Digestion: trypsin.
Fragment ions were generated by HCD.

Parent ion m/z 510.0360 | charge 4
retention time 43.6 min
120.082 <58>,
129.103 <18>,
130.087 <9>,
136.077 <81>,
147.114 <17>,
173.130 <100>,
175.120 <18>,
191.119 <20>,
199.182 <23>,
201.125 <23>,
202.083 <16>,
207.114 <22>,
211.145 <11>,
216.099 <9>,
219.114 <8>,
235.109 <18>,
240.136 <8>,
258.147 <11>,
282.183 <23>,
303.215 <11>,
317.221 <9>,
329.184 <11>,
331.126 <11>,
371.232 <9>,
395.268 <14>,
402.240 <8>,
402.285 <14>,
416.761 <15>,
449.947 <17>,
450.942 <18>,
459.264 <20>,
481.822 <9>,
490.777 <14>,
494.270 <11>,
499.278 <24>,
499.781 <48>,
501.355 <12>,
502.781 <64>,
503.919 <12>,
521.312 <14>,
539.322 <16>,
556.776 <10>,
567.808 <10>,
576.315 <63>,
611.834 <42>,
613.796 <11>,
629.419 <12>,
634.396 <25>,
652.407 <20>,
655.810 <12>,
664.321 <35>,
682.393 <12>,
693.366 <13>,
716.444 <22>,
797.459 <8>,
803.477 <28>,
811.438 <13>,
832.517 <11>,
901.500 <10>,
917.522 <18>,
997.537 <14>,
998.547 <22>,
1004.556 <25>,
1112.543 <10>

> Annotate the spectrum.
175.120 (y1), 303.215 (y2), 402.285 (y3), 501.355 (y4), 629.419 (y5), 716.444 (y6), 803.477 (y7), 402.240 (y7^2), 917.522 (y8), 459.264 (y8^2), 1004.556 (y9), 502.781 (y9^2), 576.315 (y10^2), 611.834 (y11^2), 693.366 (y12^2), 258.147 (b2), 539.322 (b5), 652.407 (b6), 494.270 (y9-NH3^2), 567.808 (y10-NH3^2), 240.136 (b2-H2O), 521.312 (b5-H2O), 634.396 (b6-H2O), 797.459 (b7-H2O), 191.119 (int AF-CO), 202.083 (int SN), 207.114 (int YA-CO), 211.145 (int PL), 216.099 (int SQ), 219.114 (int AF), 235.109 (int YA), 282.183 (int PLA), 395.268 (int PLAL), 120.082 (imm(F)), 136.077 (imm(Y))

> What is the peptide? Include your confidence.
EKPLALYAFSNSSQVVKR [99%]